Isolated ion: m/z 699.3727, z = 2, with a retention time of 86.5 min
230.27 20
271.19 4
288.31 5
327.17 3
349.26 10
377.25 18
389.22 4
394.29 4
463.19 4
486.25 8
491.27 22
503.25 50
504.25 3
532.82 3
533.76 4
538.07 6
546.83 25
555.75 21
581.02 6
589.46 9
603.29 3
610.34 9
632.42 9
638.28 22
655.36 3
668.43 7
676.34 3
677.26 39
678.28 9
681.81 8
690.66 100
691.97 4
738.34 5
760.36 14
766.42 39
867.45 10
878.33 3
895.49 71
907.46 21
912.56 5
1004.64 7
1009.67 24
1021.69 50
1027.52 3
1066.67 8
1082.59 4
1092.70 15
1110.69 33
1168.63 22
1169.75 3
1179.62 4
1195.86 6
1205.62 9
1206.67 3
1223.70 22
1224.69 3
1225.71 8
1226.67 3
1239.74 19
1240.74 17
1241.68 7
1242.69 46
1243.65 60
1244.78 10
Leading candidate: [+229.1629]-FNFQENTIR
Conf.: near certain, 99%
Competing matches: -
Chemical formula: C60[13C]4H97N16[15N]O18
Monoisotopic mass: 1396.7302 Da
Mass error: +0.5 ppm
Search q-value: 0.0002
Species: Paratrimastix pyriformis
Peak identities: y2-17 (271.19), y2 (288.31), a1 (349.26), b1 (377.25), y3 (389.22), y4-17 (486.25), b2 (491.27), y4 (503.25), y4 iso1 (504.25), a3 (610.34), y5 (632.42), b3 (638.28), precursor-18^2 (690.66), a4 (738.34), y6 (760.36), b4 (766.42), a5 (867.45), b5 (895.49), y7 (907.46), y8 (1021.69), a7 (1082.59), b7 (1110.69), b8-18 (1205.62), b8 (1223.70), b8 iso1 (1224.69)

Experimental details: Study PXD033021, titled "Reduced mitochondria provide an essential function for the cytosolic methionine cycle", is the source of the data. Organism(s): Paratrimastix pyriformis. Experimental condition: material: cells; tmt channels: differential centrifugation subcellular fractions (LOPIT). The proteins had been digested by trypsin. MS instrument: Orbitrap Fusion | fragmentation: CID. The fragment scans are low resolution (about ±0.5 m/z).